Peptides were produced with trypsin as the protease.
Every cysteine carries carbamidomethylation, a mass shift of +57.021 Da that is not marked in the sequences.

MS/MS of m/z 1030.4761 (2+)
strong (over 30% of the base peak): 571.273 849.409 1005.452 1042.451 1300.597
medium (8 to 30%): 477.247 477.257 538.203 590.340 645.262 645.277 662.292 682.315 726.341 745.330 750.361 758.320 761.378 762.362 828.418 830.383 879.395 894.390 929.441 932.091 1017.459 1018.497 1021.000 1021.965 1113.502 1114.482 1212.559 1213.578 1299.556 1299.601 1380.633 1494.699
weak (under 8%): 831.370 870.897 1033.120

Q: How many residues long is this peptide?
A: It contains 19 residues.

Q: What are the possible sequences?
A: TAFNNNVSVAYECLSASGR 99%

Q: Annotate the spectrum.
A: y5 at 477.247, b6-NH3 at 645.262, b6 at 662.292, y7 at 750.361, b8-H2O at 830.383, b8-NH3 at 831.370, y16++ at 870.897, y8 at 879.395, b9-H2O at 929.441, b10 at 1018.497, prec-NH3++ at 1021.965, y9 at 1042.451, y10 at 1113.502, y11 at 1212.559, y12 at 1299.601, y13-H2O at 1380.633, y14-H2O at 1494.699

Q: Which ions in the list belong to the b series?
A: b6 and b10.

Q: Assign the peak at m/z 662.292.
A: That peak, m/z 662.292, is b6: the first 6 residues (TAFNNN), charge 1+.

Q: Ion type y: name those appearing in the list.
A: y5, y7, y8, y9, y10, y11, y12 and y16.

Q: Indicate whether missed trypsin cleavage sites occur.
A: Missed cleavages: none.